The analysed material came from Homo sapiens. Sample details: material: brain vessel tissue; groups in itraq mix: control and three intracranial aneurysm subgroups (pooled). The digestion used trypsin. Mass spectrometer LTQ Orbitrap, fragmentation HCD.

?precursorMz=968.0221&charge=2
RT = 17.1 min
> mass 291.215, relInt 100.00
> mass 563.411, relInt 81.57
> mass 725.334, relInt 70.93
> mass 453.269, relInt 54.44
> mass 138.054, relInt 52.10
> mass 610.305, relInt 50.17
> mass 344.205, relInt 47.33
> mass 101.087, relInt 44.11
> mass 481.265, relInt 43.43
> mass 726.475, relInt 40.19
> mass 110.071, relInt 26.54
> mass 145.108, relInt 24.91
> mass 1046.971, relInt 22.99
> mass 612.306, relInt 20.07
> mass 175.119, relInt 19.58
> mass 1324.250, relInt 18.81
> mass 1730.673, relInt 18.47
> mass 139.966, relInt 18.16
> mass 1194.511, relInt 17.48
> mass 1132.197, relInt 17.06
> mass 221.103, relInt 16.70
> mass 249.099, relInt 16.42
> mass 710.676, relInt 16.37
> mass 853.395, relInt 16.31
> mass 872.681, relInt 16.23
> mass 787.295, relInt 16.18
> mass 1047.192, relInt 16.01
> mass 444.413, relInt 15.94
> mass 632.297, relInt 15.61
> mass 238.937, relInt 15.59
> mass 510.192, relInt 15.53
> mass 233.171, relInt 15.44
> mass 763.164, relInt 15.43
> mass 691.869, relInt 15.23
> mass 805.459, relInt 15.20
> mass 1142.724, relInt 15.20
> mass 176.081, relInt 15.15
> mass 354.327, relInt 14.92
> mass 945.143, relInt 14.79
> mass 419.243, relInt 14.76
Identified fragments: 291.215: y1 | 563.411: y2 | 725.334: b5 | 453.269: a3 | 610.305: b4 | 344.205: b2 | 481.265: b3 | 726.475: y3 | 110.071: immonium H | 145.108: tag ion | 853.395: b6 | 510.192: int. QHED
Putative peptide: [iTRAQ4plex]-AQHEDQVEQYK[iTRAQ4plex]K[iTRAQ4plex]
Match probability: 98%
Alternatives: nothing close
Formula: C76[13C]9H135N22[15N]3O26
Monoisotopic mass: 1934.0223 Da
Precursor error: +3.8 ppm
Matched intensity: 52%
Bond coverage: 8 of 11
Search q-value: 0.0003
Protein match: Prelamin-A/C (LMNA, P02545)
Taxon: Homo sapiens
Observed mass: 1934.030 Da